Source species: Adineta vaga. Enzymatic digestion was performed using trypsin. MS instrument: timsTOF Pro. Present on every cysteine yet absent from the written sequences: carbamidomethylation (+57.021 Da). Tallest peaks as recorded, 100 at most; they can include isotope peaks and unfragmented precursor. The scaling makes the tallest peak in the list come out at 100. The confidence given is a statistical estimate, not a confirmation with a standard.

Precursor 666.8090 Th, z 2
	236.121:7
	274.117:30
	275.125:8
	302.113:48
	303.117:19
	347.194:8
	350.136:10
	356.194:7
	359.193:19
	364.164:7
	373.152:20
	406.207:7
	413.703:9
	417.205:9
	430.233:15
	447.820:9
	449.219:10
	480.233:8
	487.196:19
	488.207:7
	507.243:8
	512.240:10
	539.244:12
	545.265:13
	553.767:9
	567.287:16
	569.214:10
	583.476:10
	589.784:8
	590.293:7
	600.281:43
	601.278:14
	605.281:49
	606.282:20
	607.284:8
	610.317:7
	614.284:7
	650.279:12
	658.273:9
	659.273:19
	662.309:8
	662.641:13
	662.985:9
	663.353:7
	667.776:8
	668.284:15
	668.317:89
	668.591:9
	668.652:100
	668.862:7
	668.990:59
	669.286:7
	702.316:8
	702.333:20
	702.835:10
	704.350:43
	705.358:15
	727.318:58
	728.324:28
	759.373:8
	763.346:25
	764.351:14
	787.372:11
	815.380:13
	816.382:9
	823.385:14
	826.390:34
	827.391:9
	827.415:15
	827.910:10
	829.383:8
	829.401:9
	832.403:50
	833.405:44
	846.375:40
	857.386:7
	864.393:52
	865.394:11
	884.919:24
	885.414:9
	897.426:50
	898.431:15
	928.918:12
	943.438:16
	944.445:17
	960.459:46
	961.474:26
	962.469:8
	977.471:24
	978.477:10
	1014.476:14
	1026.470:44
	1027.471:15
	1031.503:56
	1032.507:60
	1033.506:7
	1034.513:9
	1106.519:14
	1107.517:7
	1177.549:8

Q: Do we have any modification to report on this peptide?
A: Modifications to report: none.

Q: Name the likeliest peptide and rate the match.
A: DWAQQVEEAEK
ID confidence: 99%
Could also be: -

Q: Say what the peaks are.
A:
a(2)	274.117
b(2)	302.113
b(2) isotope	303.117
y(3)	347.194
internal QQV	356.194
b(3)	373.152
y(9)-18^2+	507.243
y(10)-18^2+	600.281
y(5)	605.281
y(5) isotope	606.282
y(5) 2nd isotope	607.284
y(6)	704.350
y(6) isotope	705.358
y(7)-17	815.380
y(7)-17 isotope	816.382
a(7)	829.383
y(7)	832.403
y(7) isotope	833.405
b(7)	857.386
y(8)-17	943.438
y(8)-17 isotope	944.445
y(8)	960.459
y(9)-17	1014.476
y(9)	1031.503
y(9) isotope	1032.507
y(9) 2nd isotope	1033.506

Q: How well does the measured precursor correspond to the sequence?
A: Calculated m/z: 666.8070; error: +3.1 ppm.

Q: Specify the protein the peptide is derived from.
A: Hyaluronan/mRNA-binding protein domain-containing protein (BJG266_LOCUS15064, A0A814T6I4, Adineta steineri), residues 347 to 357 (shared; other genes: 2).

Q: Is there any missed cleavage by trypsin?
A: No.

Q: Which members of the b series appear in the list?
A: b2, b3 and b7.